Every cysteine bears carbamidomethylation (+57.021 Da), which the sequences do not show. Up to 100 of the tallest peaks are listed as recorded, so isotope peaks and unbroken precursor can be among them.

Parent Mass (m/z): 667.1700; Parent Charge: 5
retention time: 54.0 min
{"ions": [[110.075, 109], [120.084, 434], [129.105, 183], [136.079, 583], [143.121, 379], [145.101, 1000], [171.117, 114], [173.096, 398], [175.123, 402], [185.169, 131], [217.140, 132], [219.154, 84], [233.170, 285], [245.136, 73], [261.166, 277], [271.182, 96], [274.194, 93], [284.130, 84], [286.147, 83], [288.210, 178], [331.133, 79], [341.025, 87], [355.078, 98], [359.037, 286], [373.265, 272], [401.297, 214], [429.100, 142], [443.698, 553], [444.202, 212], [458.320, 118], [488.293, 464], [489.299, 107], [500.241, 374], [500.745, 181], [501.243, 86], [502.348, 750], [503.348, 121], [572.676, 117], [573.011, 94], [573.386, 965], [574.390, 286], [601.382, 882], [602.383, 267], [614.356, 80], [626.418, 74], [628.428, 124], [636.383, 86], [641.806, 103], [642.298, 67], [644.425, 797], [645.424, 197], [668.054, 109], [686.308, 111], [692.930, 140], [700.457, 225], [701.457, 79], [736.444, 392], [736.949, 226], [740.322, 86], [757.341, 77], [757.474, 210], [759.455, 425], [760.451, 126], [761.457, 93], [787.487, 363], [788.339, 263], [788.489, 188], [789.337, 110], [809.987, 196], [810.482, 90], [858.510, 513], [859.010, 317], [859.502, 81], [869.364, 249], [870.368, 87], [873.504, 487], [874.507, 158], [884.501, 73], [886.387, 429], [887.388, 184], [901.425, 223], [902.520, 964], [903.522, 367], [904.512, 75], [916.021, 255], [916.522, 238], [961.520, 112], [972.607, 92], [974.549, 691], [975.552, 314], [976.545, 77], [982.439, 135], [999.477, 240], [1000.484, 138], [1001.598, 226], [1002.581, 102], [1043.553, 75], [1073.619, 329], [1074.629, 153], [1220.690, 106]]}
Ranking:
1. DSDKGFVVINQKGIDPFSLDALSKEGIVALR [0.45]
2. VLHMVGDKPVFSFQPRGHLEIGEKLDIIR selected as M+1 [0.10]
Different peptides fit this precursor.
Labelled peaks for the first candidate: nothing assigned

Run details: The biological source of the sample is Homo sapiens. Peptide fragmentation: HCD.